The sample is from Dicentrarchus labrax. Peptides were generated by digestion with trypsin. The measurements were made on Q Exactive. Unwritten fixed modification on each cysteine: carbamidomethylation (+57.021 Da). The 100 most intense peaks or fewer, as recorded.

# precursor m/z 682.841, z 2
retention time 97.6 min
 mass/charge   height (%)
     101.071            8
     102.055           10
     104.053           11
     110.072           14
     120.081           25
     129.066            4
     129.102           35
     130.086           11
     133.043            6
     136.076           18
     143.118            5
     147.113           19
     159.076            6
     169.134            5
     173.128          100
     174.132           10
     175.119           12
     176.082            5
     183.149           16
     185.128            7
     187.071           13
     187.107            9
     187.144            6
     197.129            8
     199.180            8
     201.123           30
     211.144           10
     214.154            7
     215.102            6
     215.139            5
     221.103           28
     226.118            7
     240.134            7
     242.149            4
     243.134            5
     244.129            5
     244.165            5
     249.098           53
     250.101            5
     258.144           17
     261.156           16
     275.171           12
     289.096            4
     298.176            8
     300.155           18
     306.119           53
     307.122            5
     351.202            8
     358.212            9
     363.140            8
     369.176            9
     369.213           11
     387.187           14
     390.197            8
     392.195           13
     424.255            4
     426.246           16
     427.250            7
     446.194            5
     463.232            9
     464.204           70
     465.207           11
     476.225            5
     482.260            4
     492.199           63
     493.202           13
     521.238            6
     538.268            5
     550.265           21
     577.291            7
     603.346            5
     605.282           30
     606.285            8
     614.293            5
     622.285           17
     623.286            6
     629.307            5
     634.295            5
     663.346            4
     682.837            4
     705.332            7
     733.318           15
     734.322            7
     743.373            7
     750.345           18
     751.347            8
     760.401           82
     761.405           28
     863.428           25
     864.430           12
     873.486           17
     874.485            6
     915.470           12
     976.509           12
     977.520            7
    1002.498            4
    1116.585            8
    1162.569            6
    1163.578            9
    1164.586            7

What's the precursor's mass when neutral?
The value is 1363.667 Da, the product of (m/z − 1.00728) and 2.

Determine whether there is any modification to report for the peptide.
Yes, list cyclisation to pyroglutamate on the N-terminus.

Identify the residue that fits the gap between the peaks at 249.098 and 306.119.
The gap is 57.021, which matches glycine (G), residue mass 57.021.

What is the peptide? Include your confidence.
(pyro)-QHGWLPISAMNK
Estimated confidence: 0.99

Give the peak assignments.
101.071 [Q immonium] | 104.053 [M immonium] | 110.072 [H immonium] | 129.102 [y1-H2O] | 130.086 [y1-NH3] | 147.113 [y1] | 221.103 [a2] | 244.129 [y2-NH3] | 249.098 [b2] | 250.101 [b2 isotope] | 261.156 [y2] | 289.096 [b3-NH3] | 298.176 [internal PIS] | 306.119 [b3] | 307.122 [b3 isotope] | 369.213 [internal PISA] | 392.195 [y3] | 463.232 [y4] | 464.204 [a4] | 465.207 [a4 isotope] | 492.199 [b4] | 493.202 [b4 isotope] | 550.265 [y5] | 577.291 [a5] | 605.282 [b5] | 606.285 [b5 isotope] | 614.293 [internal PISAMN] | 663.346 [y6] | 682.837 [prec²⁺] | 743.373 [y7-NH3] | 760.401 [y7] | 761.405 [y7 isotope] | 873.486 [y8] | 874.485 [y8 isotope] | 1116.585 [y10]